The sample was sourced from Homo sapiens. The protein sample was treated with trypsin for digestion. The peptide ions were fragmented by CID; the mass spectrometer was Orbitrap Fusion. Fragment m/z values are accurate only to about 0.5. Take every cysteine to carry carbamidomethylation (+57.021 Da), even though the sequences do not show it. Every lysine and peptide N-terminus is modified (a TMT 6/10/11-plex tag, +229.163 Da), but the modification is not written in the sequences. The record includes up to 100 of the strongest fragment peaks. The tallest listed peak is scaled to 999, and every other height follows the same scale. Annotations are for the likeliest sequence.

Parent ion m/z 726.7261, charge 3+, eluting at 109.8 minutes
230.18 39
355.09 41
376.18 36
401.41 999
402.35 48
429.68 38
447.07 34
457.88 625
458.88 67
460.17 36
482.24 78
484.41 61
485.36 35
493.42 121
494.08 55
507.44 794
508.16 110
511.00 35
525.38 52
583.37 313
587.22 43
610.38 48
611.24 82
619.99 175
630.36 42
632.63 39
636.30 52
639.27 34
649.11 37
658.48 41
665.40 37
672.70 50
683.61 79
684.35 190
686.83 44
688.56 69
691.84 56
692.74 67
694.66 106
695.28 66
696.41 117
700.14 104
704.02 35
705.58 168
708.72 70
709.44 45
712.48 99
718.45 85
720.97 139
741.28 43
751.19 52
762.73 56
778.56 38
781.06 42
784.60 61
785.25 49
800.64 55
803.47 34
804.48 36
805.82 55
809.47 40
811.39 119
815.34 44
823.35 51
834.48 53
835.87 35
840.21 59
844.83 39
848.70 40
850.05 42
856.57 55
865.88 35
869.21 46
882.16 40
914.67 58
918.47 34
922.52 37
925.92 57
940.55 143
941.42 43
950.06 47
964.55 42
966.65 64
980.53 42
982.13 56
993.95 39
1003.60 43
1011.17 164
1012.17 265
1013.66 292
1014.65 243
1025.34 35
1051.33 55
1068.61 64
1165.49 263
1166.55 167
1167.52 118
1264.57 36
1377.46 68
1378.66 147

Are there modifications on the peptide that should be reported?
The answer is no.

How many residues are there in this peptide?
The peptide has 14 residues.

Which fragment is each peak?
401.41 b3 2+ | 507.44 b5 2+ | 457.88 b4 2+ | 583.37 y9 2+ | 1013.66 b5 | 1165.49 y9 | 684.35 b8 2+ | 619.99 b7 2+ | 1166.55 y9 isotope | 940.55 y7 | 720.97 precursor-H2O 3+ | 811.39 y6 | 611.24 y4 | 482.24 y3 | 914.67 b4 | 941.42 y7 isotope | 658.48 a2 | 1264.57 y10

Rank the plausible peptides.
VKDIVPQEAEEFCR [confident]